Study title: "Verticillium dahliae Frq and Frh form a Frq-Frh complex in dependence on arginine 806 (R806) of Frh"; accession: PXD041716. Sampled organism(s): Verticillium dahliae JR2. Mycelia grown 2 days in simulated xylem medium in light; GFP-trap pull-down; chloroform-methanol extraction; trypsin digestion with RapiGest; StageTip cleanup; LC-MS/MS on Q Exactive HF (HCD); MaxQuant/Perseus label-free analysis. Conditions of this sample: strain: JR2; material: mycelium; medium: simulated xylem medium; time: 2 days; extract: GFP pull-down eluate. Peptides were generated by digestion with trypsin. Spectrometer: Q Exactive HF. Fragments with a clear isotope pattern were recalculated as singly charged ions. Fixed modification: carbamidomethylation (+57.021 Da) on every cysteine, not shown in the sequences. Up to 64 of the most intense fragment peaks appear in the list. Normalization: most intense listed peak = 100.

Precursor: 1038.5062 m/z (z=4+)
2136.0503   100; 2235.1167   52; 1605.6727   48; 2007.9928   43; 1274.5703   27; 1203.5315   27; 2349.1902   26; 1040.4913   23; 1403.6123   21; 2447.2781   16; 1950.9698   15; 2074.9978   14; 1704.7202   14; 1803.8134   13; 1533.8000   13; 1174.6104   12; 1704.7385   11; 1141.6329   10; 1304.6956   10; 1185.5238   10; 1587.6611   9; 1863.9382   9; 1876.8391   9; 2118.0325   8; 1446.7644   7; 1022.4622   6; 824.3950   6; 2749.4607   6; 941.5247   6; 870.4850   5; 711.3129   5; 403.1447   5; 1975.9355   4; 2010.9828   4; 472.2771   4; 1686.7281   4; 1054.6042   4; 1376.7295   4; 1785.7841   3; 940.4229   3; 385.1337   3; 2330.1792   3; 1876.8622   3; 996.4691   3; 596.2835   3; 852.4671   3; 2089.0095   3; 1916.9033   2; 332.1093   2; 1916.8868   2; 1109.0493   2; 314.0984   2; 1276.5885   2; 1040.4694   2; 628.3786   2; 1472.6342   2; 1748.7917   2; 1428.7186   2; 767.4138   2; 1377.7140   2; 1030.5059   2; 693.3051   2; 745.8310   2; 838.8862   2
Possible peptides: {"RYFEDLDTYAESDVVIVGAGSCGLSAAYSLANQRPDLK": 0.99}
Formula: C181H280N48O62S; Calculated mass: 4149.9953 Da; Explained intensity: 80%; Bonds covered: 25 of 37; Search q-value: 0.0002; Measured neutral mass: 4149.996 Da; Order not shown by the fragments: R1-E4, D7-T8, G18-A19, C22-L24, N32-Q33, P35-K38
Peak annotations:
y4	472.2771
y5	628.3786
y7	870.4850
y8	941.5247
y9	1054.6042
y10	1141.6329
y11	1304.6956
y13	1446.7644
y14	1533.8000
y17	1863.9382
y18	1950.9698
y19	2007.9928
y21	2136.0503
y22	2235.1167
y23 2+	1174.6104
y24	2447.2781
b4	596.2835
b5	711.3129
b6	824.3950
b8	1040.4694
b9	1203.5315
b10	1274.5703
b11	1403.6123
b12 2+	745.8310
b13	1605.6727
b14	1704.7385
b15	1803.8134
b16	1916.8868
y21-H2O	2118.0325
y22-H2O 2+	1109.0493
y23-H2O	2330.1792
b5-H2O	693.3051
b8-H2O	1022.4622
b9-H2O	1185.5238
b12-H2O	1472.6342
b13-H2O	1587.6611
b14-H2O	1686.7281
b15-H2O	1785.7841
int ESD-H2O	314.0984
int ESD	332.1093
int AESD	403.1447